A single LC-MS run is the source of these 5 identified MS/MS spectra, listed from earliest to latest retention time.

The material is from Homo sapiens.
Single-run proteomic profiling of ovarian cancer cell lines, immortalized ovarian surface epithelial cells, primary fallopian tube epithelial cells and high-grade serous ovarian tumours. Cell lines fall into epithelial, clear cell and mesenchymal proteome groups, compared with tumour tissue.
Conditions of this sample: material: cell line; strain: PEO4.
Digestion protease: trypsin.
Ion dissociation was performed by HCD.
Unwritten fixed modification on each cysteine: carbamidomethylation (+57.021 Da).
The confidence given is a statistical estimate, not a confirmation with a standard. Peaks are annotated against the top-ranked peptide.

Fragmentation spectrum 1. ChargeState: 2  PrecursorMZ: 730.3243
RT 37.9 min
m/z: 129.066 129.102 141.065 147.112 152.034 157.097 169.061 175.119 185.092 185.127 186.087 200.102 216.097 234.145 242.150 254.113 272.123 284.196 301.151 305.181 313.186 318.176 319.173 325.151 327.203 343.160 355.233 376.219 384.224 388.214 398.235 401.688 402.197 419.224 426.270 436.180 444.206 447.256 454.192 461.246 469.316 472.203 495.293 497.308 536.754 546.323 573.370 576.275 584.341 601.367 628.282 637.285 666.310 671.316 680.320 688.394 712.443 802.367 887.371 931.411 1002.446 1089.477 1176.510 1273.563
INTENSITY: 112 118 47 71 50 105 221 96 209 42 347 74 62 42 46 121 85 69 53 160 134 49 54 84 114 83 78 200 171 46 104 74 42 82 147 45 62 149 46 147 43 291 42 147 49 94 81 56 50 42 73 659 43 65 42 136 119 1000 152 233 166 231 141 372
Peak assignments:
175.12 y1 +R
319.17 y3 +GS
461.25 y5 +AA
576.28 y6 +D
802.37 y8 +PE
401.69 y8++
931.41 y9 +E
1002.45 y10 +A
1089.48 y11 +S
1176.51 y12 +S
1273.56 y13 +P
637.29 y13++
186.09 b2 +GQ
628.28 y13-H2O++
169.06 b2-NH3
129.07 int(AG)
157.10 int(PS-CO)
185.09 int(PS)
200.10 int(AAG)
216.10 int(AGS)
254.11 int(PSS-H2O)
272.12 int(PSS)
343.16 int(PSSA)
472.20 int(PSSAE)
Best hit: GQPSSAEPEDAAGSR via the M+1 peak, 90%
Modifications: none
Bond coverage: 10 of 14

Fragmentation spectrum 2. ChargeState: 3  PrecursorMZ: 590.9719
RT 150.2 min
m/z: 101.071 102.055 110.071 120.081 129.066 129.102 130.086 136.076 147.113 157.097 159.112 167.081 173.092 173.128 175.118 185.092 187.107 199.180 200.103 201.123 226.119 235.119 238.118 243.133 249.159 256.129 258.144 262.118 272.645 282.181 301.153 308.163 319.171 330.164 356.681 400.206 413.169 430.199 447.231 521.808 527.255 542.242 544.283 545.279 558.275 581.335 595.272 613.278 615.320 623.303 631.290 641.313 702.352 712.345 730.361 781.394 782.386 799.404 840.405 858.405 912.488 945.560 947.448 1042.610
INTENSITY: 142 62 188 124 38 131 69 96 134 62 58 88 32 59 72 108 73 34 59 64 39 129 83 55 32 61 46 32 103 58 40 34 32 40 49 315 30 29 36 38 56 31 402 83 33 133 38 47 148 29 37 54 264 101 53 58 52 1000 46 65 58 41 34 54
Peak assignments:
175.12 y1 +R
319.17 y3 +GS
447.23 y4 +Q
544.28 y5 +P
272.65 y5++
615.32 y6 +A
308.16 y6++
702.35 y7 +S
799.40 y8 +P
400.21 y8++
912.49 y9 +L
187.11 b2 +VS
558.28 b5 +LEE
730.36 b7 +TA
430.20 y4-NH3
527.26 y5-NH3
781.39 y8-H2O
282.18 b3-H2O
641.31 b6-H2O
712.35 b7-H2O
840.41 b8-H2O
159.11 a2
157.10 int(PS-CO)
167.08 int(PS-H2O)
173.09 int(TA)
173.13 int(SL-CO)
185.09 int(PS)
200.10 int(AQ)
201.12 int(SL)
226.12 int(PQ)
238.12 int(PSA-H2O)
243.13 int(LE)
256.13 int(PSA)
330.16 int(SLE)
101.07 immonium Q
102.06 immonium E
Best hit: VSLEETAQLPSAPQGSR via the M+1 peak, 90%
Modifications: none
Bond coverage: 11 of 16

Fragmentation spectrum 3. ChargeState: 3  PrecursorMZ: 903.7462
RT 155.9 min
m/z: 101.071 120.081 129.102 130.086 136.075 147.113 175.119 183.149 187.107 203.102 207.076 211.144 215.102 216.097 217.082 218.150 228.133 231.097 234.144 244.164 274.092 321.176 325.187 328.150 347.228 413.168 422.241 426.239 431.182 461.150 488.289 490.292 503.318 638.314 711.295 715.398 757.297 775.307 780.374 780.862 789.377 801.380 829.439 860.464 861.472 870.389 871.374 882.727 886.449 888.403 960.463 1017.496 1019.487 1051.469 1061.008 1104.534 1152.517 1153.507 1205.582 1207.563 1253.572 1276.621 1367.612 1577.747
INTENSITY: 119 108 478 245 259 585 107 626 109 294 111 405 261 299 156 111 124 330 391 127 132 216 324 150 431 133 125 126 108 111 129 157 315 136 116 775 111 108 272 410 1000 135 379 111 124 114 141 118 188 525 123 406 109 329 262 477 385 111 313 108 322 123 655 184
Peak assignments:
147.11 y1 +K
234.14 y2 +S
347.23 y3 +L
503.32 y5 +GV
715.40 y7 +PD
829.44 y8 +N
1017.50 y10 +GM
1104.53 y11 +S
1205.58 y12 +T
1276.62 y13 +A
215.10 b2 +VD
431.18 b4 +SE
775.31 b7 +ENT
129.10 y1-H2O
130.09 y1-NH3
801.38 y16-H2O++
413.17 b4-H2O
757.30 b7-H2O
870.39 b8-H2O
871.37 b8-NH3
187.11 a2
461.15 int(DSEE)
101.07 immonium Q
Best hit: VDSEENTLNSQTNATSGMNPDGVLSK via the M+1 peak, 85%
Modifications: none
Bond coverage: 13 of 25

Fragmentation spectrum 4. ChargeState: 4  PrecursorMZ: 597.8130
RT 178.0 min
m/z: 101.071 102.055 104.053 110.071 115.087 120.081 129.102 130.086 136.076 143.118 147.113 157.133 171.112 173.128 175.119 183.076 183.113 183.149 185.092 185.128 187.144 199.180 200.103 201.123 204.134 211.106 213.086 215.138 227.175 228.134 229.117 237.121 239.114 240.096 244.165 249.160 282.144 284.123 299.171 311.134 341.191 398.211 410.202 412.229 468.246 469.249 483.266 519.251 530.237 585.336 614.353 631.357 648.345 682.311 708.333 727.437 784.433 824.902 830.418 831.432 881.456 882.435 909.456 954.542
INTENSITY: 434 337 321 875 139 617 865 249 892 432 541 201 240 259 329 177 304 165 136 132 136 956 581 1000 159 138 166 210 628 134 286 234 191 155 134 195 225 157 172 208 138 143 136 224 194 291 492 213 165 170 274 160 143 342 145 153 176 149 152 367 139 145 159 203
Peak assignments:
147.11 y1 +K
341.19 y3 +GH
412.23 y4 +A
483.27 y5 +A
784.43 y8 +STL
954.54 y10 +GI
631.36 y13++ +HAV
831.43 y17++
229.12 b2 +EV
129.10 y1-H2O
130.09 y1-NH3
211.11 b2-H2O
282.14 b3-H2O
410.20 b4-H2O
102.06 a1
201.12 a2
200.10 int(AAG)
228.13 int(AVG)
299.17 int(VAQ)
101.07 immonium Q
110.07 immonium H
Best hit: EVAQQAVDADVHAVGISTLAAGHK via the M+1 peak, 90%
Modifications: none
Bond coverage: 9 of 23

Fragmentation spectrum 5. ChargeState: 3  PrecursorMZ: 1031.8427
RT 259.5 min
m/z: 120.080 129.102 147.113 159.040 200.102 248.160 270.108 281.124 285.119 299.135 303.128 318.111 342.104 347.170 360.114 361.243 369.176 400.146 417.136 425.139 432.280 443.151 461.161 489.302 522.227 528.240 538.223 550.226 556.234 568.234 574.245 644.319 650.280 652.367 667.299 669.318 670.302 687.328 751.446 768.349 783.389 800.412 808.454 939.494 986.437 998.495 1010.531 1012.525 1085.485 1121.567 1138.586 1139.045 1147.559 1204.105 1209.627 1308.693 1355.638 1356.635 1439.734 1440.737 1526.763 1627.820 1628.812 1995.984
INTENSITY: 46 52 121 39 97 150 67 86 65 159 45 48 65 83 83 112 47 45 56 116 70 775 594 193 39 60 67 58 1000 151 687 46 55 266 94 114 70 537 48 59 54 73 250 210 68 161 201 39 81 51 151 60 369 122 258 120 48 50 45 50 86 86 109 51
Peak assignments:
147.11 y1 +K
248.16 y2 +T
361.24 y3 +L
432.28 y4 +A
489.30 y5 +G
652.37 y6 +Y
808.45 y8 +GV
939.49 y9 +M
1010.53 y10 +A
1138.59 y11 +Q
1209.63 y12 +A
1308.69 y13 +V
1439.73 y14 +M
1526.76 y15 +S
1627.82 y16 +T
1995.98 y20
998.50 y20++
1147.56 y23++ +PSN
1204.11 y24++ +L
159.04 b1 +[Carbamyl]-D
360.11 b3 +SN
461.16 b4 +T
574.25 b5 +I
687.33 b6 +L
800.41 b7 +L
129.10 y1-H2O
1121.57 y11-NH3
1139.05 y23-NH3++
342.10 b3-H2O
443.15 b4-H2O
556.23 b5-H2O
669.32 b6-H2O
670.30 b6-NH3
783.39 b7-NH3
200.10 int(AQ)
270.11 int(PGD)
281.12 int(PSN-H2O)
285.12 int(SNT-H2O)
299.14 int(PSN)
303.13 int(SNT)
369.18 int(PGDV)
568.23 int(PSNPGD)
1440.74 y14 isotope
1628.81 y16 isotope
Best hit: [Carbamyl]-DSNTILLPSNPGDVTSMVAQAMGVYGALTK, 99%
Modifications: carbamylation on the N-terminus
Precursor mass error: -3.1 ppm
Bond coverage: 22 of 29